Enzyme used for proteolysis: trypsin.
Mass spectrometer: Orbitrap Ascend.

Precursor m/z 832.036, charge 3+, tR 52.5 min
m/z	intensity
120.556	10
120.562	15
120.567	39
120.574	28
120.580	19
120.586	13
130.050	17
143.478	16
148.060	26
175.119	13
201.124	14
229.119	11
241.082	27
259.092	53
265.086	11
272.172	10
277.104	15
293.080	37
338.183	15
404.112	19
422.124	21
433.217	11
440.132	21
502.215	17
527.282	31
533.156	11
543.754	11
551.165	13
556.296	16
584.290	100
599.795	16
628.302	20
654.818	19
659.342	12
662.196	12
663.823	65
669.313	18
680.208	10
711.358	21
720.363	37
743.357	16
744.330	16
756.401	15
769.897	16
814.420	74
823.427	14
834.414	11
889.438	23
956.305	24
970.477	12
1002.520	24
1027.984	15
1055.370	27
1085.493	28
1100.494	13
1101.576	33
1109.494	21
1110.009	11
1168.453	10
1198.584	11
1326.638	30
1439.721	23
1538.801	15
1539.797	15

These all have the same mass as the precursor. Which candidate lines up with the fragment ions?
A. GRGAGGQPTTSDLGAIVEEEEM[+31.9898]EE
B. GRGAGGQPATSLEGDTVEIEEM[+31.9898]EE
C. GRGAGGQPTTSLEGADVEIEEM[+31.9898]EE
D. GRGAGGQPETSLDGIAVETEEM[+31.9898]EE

A, which is GRGAGGQPTTSDLGAIVEEEEM[+31.9898]EE.

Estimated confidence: 90%
Marked peaks: 130.050 y1-H2O, 148.060 y1, 201.124 internal DL-CO, 229.119 internal DL, 259.092 y2-H2O, 265.086 internal EM[+31.9898]-CO, 277.104 y2, 293.080 internal EM[+31.9898], 422.124 y3-H2O, 433.217 b10-H2O²⁺, 440.132 y3, 502.215 internal PTTSD, 551.165 y4-H2O, 556.296 a7, 584.290 b7, 599.795 b13²⁺, 628.302 b14²⁺, 654.818 b15-H2O²⁺, 663.823 b15²⁺, 680.208 y5-H2O, 711.358 b16-H2O²⁺, 720.363 b16²⁺, 769.897 b17²⁺, 834.414 b18²⁺, 956.305 y7, 970.477 b11, 1027.984 b21²⁺, 1055.370 y8, 1085.493 b12, 1100.494 b22-H2O²⁺, 1109.494 b22²⁺, 1168.453 y9, 1198.584 b13, 1326.638 b15, 1439.721 b16, 1538.801 b17, 1539.797 b17+i